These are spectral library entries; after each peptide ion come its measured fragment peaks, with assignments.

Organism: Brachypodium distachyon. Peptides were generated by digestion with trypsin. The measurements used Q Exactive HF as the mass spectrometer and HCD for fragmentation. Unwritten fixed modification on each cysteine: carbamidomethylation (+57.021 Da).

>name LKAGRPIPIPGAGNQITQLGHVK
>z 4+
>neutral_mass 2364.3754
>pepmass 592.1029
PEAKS
110.072;11 Imm-H
120.081;17
129.102;100 y1-H2O
130.087;9 y1-NH3
136.076;15
147.113;17 y1
155.082;7 int PG
158.092;9
159.092;9
172.072;8 int GN
175.119;7
183.149;13 int PI-CO
186.088;7 int GAG
204.135;7
211.144;7 int PI
215.571;15
226.118;9 int PGA
242.186;9 b2
246.181;10 y2
248.160;7
283.141;10 int PGAG
284.159;7
383.238;8 y3
391.730;7 y7++
397.181;19 int PGAGN
403.274;12
414.207;9
417.274;21 b8++
440.262;24 y4
459.815;17
464.267;7
473.815;22 b9++
495.303;10
508.216;11
525.243;17 int PGAGNQ
537.279;7
544.320;7
550.850;10 b11++
553.348;23 y5
586.370;14 b12++
587.802;7
614.883;11 b13++
615.366;8
636.349;10
638.328;6
643.381;7
664.379;8 y6-NH3
671.899;7 b14++
674.339;8
677.446;10
681.406;17 y6
700.371;7
701.879;12 y14-NH3++
705.442;27
710.390;35 y14++
735.932;16 b15++
736.464;16
742.452;7
747.379;8
782.452;71 y7
830.479;10
895.536;22 y8
918.623;13 a9
946.621;33 b9
Confidence: 99%

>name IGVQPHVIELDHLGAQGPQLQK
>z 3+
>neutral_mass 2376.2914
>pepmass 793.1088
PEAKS
110.072;87 Imm-H
120.081;15
129.102;81 y1-H2O
130.087;30 y1-NH3
136.076;21
147.113;53 y1
157.097;18 int GV
159.092;13
171.113;35 b2
175.119;27
225.160;19
226.119;11 int QP
228.135;27 int VQ
235.119;47 int PH
242.150;12 int QL
257.162;19 y2-H2O
258.145;25 y2-NH3
267.116;27
270.181;36 b3
275.172;18 y2
285.156;23 int GVQ
287.208;25
295.111;31
302.660;39
315.203;23
334.189;18 int PHV
361.195;12
373.197;27
388.255;16 y3
394.179;47
398.241;30 b4
432.190;12
589.329;11
613.372;17 y5
636.321;11
655.858;13
656.378;17
669.862;28 b12++
670.384;45 y6
731.414;14 b7
755.404;11
781.417;17 y7-NH3
804.417;13
823.945;11 y15++
830.392;11
854.459;11 b16++
869.471;14 y8
926.506;100 y9
941.474;11
942.489;14
959.453;15
982.024;13 y18-NH3++
984.480;14
990.539;59 y18++
995.518;15 b19++
1017.445;12
1039.600;30 y10
1081.437;16
1130.532;15
1194.528;35
1201.659;36 b11
1214.650;12
1271.631;12
1293.614;17
Confidence: 99%

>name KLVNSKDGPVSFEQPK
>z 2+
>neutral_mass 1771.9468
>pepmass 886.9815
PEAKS
110.072;4
129.102;46 y1-H2O
130.087;3 y1-NH3
147.113;10 y1
175.120;3
183.149;9
197.165;3
198.124;4 int SK-H2O
215.081;3
215.106;13
216.135;5 int SK
224.177;4 b2-H2O
226.155;19 y2-H2O
235.108;3 int SF
242.186;6 b2
244.165;100 y2
258.109;3 int EQ
297.192;3
302.664;5
310.114;6
313.261;4 a3
323.244;11 b3-H2O
341.255;16 b3
354.212;15 y3-H2O
355.196;22 y3-NH3
372.224;10 y3
423.198;4
438.271;12 b4-NH3
455.301;6 b4
501.268;8 y4
525.310;6
542.332;8 b5
648.329;7 y5
670.427;17 b6
710.384;4
716.861;5 y13++
735.366;18 y6
765.402;8 b14++
766.393;15 y14++
767.429;12
785.453;20 b7
822.938;8 y15++
823.423;10
842.474;5 b8
855.352;4
869.956;4
877.971;8 prec-H2O++
878.473;23 prec-NH3++
931.487;9 y8
988.508;40 y9
1038.602;10 b10
1103.535;25 y10
1215.672;4
1231.634;10 y11
1272.688;4 b12
1288.614;4
1318.665;11 y12
1352.726;4
1401.736;11 b13
1403.729;4
1432.710;13 y13
1511.776;3 b14-H2O
1512.783;5 b14-NH3
1529.798;23 b14
Confidence: 99%

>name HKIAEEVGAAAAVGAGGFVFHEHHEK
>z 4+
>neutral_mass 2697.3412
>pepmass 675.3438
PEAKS
110.072;47 Imm-H
115.086;19 int AA-CO
120.080;28 Imm-F
129.103;40 y1-H2O
136.075;25
143.080;26 int AA
143.117;25
147.112;18 y1
200.101;22 int GAA
201.121;21
204.133;18
214.117;18 int AAA
214.758;73
214.784;28
219.148;19
228.133;24 int VGA
258.141;23 y2-H2O
271.138;15 int GAAA
276.153;19 y2
302.626;19
302.672;22
330.167;32
342.174;18
413.211;35 y3
454.239;24
458.151;18
468.257;32 b9++
468.748;17
489.761;21
503.769;56 b10++
504.262;28
527.169;32
539.289;39 b11++
545.185;45
550.266;27 y4
563.194;43
574.799;27 b12++
640.262;32
648.277;18
658.264;51
662.314;33 y11++
679.305;17 y5
697.826;15 y12++
698.325;17 y12++ iso1
708.358;27 b6
726.344;100 y13++
775.877;55 y14++
776.868;28
807.418;22 b7
811.395;44 y15++
816.357;23 y6
836.414;24
846.907;32 y16++
882.408;21
888.505;15
907.436;23
935.467;24
963.452;35 y7
964.432;24
1062.492;23 y8
1148.582;21 b12
1323.588;15
1451.651;21 y13
1452.636;21
Confidence: 99%

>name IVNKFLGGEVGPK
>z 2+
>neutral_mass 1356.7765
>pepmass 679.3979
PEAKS
110.072;25
120.081;23 Imm-F
129.066;19
129.102;79 y1-H2O
130.087;11 y1-NH3
136.076;25
143.082;35
147.113;23 y1
171.076;35
173.092;10
173.128;9
175.119;43
184.108;9
185.165;79 a2
188.103;60
198.087;19
199.072;13
209.091;15
213.160;43 b2
216.076;21
216.098;81
225.134;9
226.119;45
241.131;9
243.146;59 int NK
244.167;16 y2
258.144;15
269.124;14
270.108;10
276.156;15
283.144;18
287.136;11
301.187;39 y3
327.204;17 b3
389.241;11
390.214;10 int NKF
400.256;23 y4
455.296;10 b4
473.283;9
476.272;23
516.300;8 y10++
573.320;23 y11++
586.318;9 y6
602.362;29 b5
639.336;24
643.342;69 y7
661.350;11
670.882;9 prec-NH3++
671.394;17
752.417;9
753.414;10
756.427;79 y8
773.399;9
853.461;10
854.473;16
903.493;100 y9
954.509;10
955.517;18
1031.589;18 y10
1069.541;12
1070.544;30
1140.594;14
1141.577;34
1145.629;30 y11
Confidence: 99%